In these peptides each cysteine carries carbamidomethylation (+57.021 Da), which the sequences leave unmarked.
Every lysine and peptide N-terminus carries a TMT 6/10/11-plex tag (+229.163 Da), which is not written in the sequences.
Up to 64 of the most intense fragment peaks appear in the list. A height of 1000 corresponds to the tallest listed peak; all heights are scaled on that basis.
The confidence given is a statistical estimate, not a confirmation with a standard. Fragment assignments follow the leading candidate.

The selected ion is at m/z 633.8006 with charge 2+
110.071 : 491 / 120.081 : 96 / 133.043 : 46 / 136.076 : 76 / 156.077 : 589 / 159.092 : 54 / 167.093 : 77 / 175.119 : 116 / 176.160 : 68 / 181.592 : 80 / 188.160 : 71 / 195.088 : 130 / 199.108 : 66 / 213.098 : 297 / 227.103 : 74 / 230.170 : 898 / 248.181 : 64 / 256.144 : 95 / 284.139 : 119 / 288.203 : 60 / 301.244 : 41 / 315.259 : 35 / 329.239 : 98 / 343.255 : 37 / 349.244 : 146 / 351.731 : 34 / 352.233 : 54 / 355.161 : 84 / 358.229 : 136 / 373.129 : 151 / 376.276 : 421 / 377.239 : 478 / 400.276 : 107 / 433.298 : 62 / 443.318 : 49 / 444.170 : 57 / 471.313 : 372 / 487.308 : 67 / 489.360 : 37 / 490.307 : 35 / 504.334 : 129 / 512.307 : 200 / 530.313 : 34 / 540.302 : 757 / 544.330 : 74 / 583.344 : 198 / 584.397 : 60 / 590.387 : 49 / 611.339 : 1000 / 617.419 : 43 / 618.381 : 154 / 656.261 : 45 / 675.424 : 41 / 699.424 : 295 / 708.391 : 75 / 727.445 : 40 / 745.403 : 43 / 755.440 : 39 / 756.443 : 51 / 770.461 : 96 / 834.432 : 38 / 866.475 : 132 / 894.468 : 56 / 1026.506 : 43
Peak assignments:
mz,ion
156.077,y1 +H
213.098,y2 +G
373.129,y3 +C
656.261,y5 +PW
377.239,b1 +F
540.302,b2 +Y
611.339,b3 +A
708.391,b4 +P
894.468,b5 +W
195.088,y2-H2O
349.244,a1
512.307,a2
583.344,a3
866.475,a5
256.144,int PW-CO
284.139,int PW
444.170,int PWC
110.071,immonium H
120.081,immonium F
133.043,immonium C(cam)
136.076,immonium Y
159.092,immonium W
230.170,intact tag
Proposed peptide: FYAPWCGH (prob. 99%)
Mods: only the fixed ones | Formula: C58[13C]4H80N13[15N]O13S | Bonds covered: 7 of 7 | Observed mass: 1265.587 Da | Peptide ends: one end was not made by the enzyme | Order taken from the database: none

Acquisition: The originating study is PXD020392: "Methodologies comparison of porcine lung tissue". Taxon: Sus scrofa domesticus. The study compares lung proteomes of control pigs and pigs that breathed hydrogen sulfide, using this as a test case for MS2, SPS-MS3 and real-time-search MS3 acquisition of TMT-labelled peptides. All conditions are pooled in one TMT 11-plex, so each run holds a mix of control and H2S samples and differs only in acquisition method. Sample conditions: material: lung tissue; tmt mix: control and hydrogen sulfide inhalation lung samples; fraction: fraction 4. The sample was digested using trypsin. The measurements used Orbitrap Fusion Lumos as the mass spectrometer and HCD for fragmentation.